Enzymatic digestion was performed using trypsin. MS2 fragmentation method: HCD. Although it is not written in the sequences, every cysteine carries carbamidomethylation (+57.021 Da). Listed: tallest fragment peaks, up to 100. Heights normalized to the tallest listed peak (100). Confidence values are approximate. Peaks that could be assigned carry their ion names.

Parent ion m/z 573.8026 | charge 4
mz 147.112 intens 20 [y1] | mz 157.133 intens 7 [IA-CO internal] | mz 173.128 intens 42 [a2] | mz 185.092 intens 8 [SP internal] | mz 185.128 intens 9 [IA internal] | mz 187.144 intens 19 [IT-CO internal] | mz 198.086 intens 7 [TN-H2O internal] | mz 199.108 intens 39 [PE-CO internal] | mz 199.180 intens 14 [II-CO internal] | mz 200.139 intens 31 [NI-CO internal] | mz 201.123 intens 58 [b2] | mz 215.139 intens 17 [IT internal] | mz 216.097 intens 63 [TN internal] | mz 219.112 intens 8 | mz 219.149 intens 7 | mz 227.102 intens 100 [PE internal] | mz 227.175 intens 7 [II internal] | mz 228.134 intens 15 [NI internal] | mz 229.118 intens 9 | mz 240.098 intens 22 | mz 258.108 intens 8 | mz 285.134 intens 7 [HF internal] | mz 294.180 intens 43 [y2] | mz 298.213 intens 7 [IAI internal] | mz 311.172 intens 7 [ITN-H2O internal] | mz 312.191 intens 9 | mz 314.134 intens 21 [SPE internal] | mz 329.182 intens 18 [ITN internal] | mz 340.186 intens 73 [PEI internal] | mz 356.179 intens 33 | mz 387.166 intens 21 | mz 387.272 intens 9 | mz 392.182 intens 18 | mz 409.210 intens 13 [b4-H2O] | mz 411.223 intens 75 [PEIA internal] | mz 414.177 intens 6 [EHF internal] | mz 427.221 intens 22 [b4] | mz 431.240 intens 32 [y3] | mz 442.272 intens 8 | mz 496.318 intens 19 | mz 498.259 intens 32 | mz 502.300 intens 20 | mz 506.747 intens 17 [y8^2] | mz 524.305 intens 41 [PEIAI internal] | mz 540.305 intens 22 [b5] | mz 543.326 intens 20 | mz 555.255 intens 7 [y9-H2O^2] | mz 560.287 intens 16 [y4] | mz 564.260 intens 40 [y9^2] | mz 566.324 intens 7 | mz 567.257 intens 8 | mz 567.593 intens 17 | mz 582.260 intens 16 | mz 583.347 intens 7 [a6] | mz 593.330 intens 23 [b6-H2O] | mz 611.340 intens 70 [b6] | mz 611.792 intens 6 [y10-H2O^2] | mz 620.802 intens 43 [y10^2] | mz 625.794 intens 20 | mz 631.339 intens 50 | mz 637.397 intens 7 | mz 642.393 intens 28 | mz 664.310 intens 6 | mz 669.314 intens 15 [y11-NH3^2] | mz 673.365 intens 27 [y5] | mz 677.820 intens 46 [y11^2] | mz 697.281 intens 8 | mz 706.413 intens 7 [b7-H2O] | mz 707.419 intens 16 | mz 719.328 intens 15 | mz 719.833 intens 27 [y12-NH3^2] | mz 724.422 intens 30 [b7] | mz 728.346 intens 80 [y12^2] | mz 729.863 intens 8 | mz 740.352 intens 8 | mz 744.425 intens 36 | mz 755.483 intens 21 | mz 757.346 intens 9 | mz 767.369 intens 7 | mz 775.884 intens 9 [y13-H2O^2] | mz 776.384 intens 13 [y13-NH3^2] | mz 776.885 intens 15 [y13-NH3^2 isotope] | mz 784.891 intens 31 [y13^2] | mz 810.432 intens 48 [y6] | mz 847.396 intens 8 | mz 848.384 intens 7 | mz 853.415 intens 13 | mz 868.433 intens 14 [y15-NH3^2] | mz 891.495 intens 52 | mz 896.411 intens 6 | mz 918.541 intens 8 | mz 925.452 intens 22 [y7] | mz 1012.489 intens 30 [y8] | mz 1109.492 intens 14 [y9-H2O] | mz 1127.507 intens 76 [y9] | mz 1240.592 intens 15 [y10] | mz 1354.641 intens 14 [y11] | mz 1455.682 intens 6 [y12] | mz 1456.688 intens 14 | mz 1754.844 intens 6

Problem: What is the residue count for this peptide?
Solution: 20 residues in total.

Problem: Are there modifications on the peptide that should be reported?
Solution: Modifications to report: none.

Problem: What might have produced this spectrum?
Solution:
1. LSPEIAIITNIDSDHLEHFK	99%
Likely interfering peptide: DLYLVTPGIR [z=2] - 229.118 is b2 | 392.182 is b3 | 543.326 is y5 | 642.393 is y6 | 918.541 is y8